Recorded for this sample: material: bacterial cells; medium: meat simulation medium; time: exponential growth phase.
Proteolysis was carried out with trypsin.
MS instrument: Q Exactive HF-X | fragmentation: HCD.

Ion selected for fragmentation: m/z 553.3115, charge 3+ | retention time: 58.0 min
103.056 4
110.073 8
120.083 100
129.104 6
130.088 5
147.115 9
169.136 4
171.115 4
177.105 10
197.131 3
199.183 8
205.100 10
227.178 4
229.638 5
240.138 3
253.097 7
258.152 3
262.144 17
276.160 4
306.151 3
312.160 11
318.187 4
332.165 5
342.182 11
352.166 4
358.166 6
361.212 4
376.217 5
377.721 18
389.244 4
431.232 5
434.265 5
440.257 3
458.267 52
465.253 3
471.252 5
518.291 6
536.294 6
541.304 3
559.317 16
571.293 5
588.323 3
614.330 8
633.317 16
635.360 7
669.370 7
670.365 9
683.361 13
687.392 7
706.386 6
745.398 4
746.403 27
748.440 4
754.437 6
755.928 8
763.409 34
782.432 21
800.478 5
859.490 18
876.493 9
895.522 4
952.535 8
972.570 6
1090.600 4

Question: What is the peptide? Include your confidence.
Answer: FGLIHDVLGFTPVDK
Confidence: high, 99%

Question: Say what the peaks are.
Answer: {"y1": 147.115, "y2": 262.144, "y3": 361.212, "y4": 458.267, "y4^2": 229.638, "y5": 559.317, "y6": 706.386, "y7": 763.409, "y8": 876.493, "y10": 1090.600, "y11^2": 614.330, "y14^2": 755.928, "b2": 205.100, "b3": 318.187, "b6": 683.361, "b6^2": 342.182, "b7": 782.432, "b8": 895.522, "b9": 952.535, "y1-18": 129.104, "y1-17": 130.088, "y4-18": 440.257, "y5-18": 541.304, "y7-18": 745.398, "a2": 177.105, "a7": 754.437, "int(PV-28)": 169.136, "int(GL)": 171.115, "int(PV)": 197.131, "int(LI-28)": 199.183, "int(LI)": 227.178, "int(HD)": 253.097, "int(GFT)": 306.151, "int(PVD)": 312.160, "int(HDV)": 352.166, "int(IHDV)": 465.253, "imm H": 110.073, "imm F": 120.083}
Another precursor seems to contribute: QKPYAVLLLDEIEK, 3+, precursor 553.66. Ions: y2 276.160, y3 389.244, y4 518.291, b5 588.323, y5 633.317, b6 687.392, y6 746.403, b7 800.478, y7 859.490, y8 972.570